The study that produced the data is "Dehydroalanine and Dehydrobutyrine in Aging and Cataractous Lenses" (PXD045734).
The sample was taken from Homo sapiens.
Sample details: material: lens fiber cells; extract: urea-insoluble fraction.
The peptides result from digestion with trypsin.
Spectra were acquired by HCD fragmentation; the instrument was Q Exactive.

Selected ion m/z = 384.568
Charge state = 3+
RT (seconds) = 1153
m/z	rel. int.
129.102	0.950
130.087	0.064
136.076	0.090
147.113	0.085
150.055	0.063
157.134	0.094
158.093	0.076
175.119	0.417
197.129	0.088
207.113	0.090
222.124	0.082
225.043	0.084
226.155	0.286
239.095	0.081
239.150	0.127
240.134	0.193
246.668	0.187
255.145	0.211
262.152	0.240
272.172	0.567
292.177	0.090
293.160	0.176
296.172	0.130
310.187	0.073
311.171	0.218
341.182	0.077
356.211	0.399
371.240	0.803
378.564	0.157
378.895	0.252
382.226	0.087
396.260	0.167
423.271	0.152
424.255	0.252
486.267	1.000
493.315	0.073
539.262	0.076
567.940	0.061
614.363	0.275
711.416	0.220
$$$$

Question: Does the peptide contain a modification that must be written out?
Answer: Yes, it bears deamidation on N7.

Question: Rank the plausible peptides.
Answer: QKALPKN[+0.9840]VPR
Probability correct: 99%

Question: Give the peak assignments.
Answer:
m/z 158.09: y1-NH3
m/z 175.12: y1
m/z 197.13: internal VP
m/z 226.16: internal PK
m/z 239.15: b2-H2O
m/z 240.13: b2-NH3
m/z 255.15: y2-NH3
m/z 272.17: y2
m/z 310.19: b3-H2O
m/z 311.17: b3-NH3
m/z 341.18: internal PKN[+0.9840]
m/z 356.21: y6^2+
m/z 371.24: y3
m/z 378.56: precursor-H2O^3+
m/z 378.90: precursor-NH3^3+
m/z 382.23: b7-H2O^2+
m/z 423.27: b4-H2O
m/z 424.26: b4-NH3
m/z 486.27: y4
m/z 614.36: y5
m/z 711.42: y6